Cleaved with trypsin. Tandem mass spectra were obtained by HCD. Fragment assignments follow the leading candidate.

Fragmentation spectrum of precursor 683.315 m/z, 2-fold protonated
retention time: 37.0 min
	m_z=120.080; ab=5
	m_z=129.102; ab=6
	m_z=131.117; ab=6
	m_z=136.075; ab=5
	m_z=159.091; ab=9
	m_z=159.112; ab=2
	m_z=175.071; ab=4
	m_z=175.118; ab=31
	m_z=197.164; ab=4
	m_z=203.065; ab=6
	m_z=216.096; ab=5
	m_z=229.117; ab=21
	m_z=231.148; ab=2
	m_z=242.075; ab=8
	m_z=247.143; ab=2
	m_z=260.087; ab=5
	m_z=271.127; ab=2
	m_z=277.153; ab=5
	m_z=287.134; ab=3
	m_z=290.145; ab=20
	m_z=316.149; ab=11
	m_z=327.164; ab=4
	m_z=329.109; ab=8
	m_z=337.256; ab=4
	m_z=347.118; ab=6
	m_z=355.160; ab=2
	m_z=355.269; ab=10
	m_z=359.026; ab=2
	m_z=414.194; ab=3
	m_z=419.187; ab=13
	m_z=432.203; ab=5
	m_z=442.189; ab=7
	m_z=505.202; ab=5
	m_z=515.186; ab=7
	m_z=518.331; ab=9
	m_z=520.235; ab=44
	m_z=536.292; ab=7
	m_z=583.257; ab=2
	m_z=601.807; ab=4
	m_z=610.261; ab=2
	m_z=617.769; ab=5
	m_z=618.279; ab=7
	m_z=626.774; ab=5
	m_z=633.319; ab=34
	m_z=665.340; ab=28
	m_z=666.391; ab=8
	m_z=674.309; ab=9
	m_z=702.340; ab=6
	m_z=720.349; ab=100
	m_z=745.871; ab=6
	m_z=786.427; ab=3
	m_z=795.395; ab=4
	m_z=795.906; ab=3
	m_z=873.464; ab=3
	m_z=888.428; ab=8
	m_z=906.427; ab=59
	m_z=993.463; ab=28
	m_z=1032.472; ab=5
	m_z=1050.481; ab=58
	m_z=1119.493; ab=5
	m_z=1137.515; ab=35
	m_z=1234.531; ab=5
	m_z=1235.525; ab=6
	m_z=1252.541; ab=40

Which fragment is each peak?
159.091 -> immonium W; 175.071 -> N[+0.9840]S-CO internal; 175.118 -> y1; 203.065 -> N[+0.9840]S internal; 229.117 -> b2; 242.075 -> N[+0.9840]SG-H2O internal; 260.087 -> N[+0.9840]SG internal; 290.145 -> y2; 316.149 -> b3; 347.118 -> N[+0.9840]SGS internal; 355.160 -> b4-H2O; 419.187 -> y3; 442.189 -> b5-H2O; 520.235 -> y4; 617.769 -> y11-H2O^2; 626.774 -> y11^2; 633.319 -> y5; 674.309 -> parent-H2O^2; 702.340 -> y6-H2O; 720.349 -> y6; 906.427 -> y7; 993.463 -> y8; 1032.472 -> y9-H2O; 1050.481 -> y9; 1119.493 -> y10-H2O; 1137.515 -> y10; 1234.531 -> y11-H2O; 1235.525 -> y11-H2O+i; 1252.541 -> y11

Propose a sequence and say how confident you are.
LN[+0.9840]SGSWSLTEDR 0.99

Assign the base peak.
The m/z 720.349 peak is y6, meaning the last 6 residues (SLTEDR), charge 1+.